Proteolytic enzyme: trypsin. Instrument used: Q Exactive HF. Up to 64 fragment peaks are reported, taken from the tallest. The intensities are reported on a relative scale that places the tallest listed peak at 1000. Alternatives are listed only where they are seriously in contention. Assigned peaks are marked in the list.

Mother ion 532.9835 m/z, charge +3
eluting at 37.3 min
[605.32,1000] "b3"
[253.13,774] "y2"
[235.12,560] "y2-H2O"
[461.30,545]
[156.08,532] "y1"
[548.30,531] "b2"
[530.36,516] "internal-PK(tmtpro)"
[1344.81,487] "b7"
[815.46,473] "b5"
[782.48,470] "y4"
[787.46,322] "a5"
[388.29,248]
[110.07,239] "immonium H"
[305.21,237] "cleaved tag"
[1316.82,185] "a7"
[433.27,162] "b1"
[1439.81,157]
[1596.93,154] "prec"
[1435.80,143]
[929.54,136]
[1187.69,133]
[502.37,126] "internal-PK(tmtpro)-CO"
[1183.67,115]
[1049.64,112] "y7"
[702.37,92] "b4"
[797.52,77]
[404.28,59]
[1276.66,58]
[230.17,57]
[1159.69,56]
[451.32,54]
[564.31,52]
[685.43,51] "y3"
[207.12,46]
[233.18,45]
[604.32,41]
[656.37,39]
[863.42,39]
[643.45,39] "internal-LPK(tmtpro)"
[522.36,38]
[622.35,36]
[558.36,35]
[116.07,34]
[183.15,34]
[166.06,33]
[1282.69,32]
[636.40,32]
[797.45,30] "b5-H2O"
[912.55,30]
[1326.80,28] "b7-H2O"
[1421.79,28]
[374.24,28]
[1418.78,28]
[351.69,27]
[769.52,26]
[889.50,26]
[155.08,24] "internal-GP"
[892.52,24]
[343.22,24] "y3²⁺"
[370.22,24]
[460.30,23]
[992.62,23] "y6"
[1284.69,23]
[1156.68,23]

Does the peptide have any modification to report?
Reportable modification: yes; a TMTpro tag on the N-terminus and a TMTpro tag on K7.

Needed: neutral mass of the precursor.
Evaluating 3 × (m/z − 1.00728) gives 1595.929 Da.

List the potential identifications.
#1 (tmtpro)-QDGPLPK(tmtpro)PH	firm, 99%

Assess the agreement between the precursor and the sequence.
Theoretical m/z 532.9833; mass error +0.4 ppm.

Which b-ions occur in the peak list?
b1, b2, b3, b4, b5 and b7.

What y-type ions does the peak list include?
y1, y2, y3, y4, y6 and y7.

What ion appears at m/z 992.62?
Peak m/z 992.62 -> y6: the last 6 residues (PLPKPH), charge 1+.